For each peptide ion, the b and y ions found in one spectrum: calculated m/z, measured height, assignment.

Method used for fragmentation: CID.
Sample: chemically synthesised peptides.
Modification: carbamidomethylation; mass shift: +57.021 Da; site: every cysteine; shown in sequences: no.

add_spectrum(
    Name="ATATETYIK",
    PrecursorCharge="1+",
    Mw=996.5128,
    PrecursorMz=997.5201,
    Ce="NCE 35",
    mz_array=[524.3079, 423.2602, 738.3304, 754.3981, 825.4352, 851.4146, 653.3505, 575.2672, 926.4829, 474.2195, 345.1768],
    intensity_array=[1.00, 0.49, 0.47, 0.44, 0.40, 0.36, 0.33, 0.12, 0.07, 0.04, 0.01],
    annotation=["y(4)", "y(3)", "b(7)", "y(6)", "y(7)", "b(8)", "y(5)", "b(6)", "y(8)", "b(5)", "b(4)"]
)

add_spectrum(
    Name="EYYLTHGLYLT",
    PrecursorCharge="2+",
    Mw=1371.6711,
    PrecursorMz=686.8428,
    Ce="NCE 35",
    mz_array=[627.3137, 1140.5360, 670.3083, 570.7717, 977.4727, 1080.5724, 456.1765, 233.1496, 804.4250, 1253.6201, 396.2129, 917.5091, 622.3215, 293.1132, 509.2970, 569.2606, 703.3774, 807.3672, 566.3184, 459.2582, 864.3887, 404.1872, 352.1923, 489.2400, 1243.6357],
    intensity_array=[1.00, 0.29, 0.26, 0.16, 0.16, 0.09, 0.07, 0.07, 0.06, 0.05, 0.05, 0.05, 0.04, 0.03, 0.03, 0.03, 0.03, 0.02, 0.02, 0.02, 0.01, 0.01, 0.01, 0.01, 0.01],
    annotation=["b(10)^2", "b(9)", "b(5)", "b(9)^2", "b(8)", "y(9)", "b(3)", "y(2)", "y(7)", "b(10)", "y(3)", "y(8)", "y(10)^2", "b(2)", "y(4)", "b(4)", "y(6)", "b(6)", "y(5)", "y(8)^2", "b(7)", "b(6)^2", "y(6)^2", "b(8)^2", "y(10)"]
)

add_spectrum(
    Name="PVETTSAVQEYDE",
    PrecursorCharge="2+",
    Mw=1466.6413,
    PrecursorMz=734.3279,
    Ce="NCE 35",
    mz_array=[683.2519, 785.4039, 913.4625, 782.3203, 686.3356, 1042.5051, 1205.5685, 555.1933, 940.3894, 426.1507, 853.3574, 528.2664, 615.2985, 263.0874, 1320.5955, 1142.4847, 427.2187, 326.1711, 1041.4371, 1271.5273],
    intensity_array=[1.00, 0.90, 0.39, 0.31, 0.30, 0.29, 0.25, 0.24, 0.19, 0.12, 0.10, 0.10, 0.10, 0.10, 0.08, 0.05, 0.05, 0.04, 0.04, 0.01],
    annotation=["y(5)", "b(8)", "b(9)", "y(6)", "b(7)", "b(10)", "b(11)", "y(4)", "y(8)", "y(3)", "y(7)", "b(5)", "b(6)", "y(2)", "b(12)", "y(10)", "b(4)", "b(3)", "y(9)", "y(11)"]
)

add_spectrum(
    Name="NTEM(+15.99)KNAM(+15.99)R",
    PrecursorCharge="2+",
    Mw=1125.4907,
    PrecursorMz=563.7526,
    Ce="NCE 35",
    mz_array=[476.6968, 507.2344, 952.3863, 782.3647, 635.3293, 492.1759, 391.6860, 456.2073, 393.1915, 216.0979, 911.4073, 175.1190, 345.1405, 620.2708, 322.1544, 805.3509, 734.3138, 318.1683, 254.1208],
    intensity_array=[1.00, 0.44, 0.21, 0.17, 0.14, 0.12, 0.12, 0.10, 0.10, 0.09, 0.08, 0.07, 0.05, 0.04, 0.03, 0.02, 0.02, 0.01, 0.01],
    annotation=["b(8)^2", "y(4)", "b(8)", "y(6)", "y(5)", "b(4)", "y(6)^2", "y(7)^2", "y(3)", "b(2)", "y(7)", "y(1)", "b(3)", "b(5)", "y(2)", "b(7)", "b(6)", "y(5)^2", "y(4)^2"]
)

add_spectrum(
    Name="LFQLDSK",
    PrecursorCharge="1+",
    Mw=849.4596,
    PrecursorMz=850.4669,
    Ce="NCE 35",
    mz_array=[617.3293, 389.2183, 704.3614, 590.3144, 462.2558, 349.1718, 502.3024, 737.3828, 261.1598],
    intensity_array=[1.00, 0.91, 0.79, 0.69, 0.64, 0.45, 0.38, 0.37, 0.10],
    annotation=["b(5)", "b(3)", "b(6)", "y(5)", "y(4)", "y(3)", "b(4)", "y(6)", "b(2)"]
)

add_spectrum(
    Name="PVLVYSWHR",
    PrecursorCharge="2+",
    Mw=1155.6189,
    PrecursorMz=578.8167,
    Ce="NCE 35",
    mz_array=[748.3525, 960.5050, 847.4210, 480.7561, 310.2125, 197.1284, 409.2809, 585.2892, 572.3442, 530.2903, 498.2572, 982.5145, 312.1779, 374.6799, 175.1190, 659.3763, 1059.5735, 424.2141, 845.4556, 491.7609, 293.1483],
    intensity_array=[1.00, 0.74, 0.57, 0.44, 0.40, 0.24, 0.23, 0.22, 0.16, 0.15, 0.14, 0.14, 0.08, 0.06, 0.05, 0.04, 0.04, 0.03, 0.03, 0.02, 0.01],
    annotation=["y(5)", "y(7)", "y(6)", "y(7)^2", "b(3)", "b(2)", "b(4)", "y(4)", "b(5)", "y(8)^2", "y(3)", "b(8)", "y(2)", "y(5)^2", "y(1)", "b(6)", "y(8)", "y(6)^2", "b(7)", "b(8)^2", "y(4)^2"]
)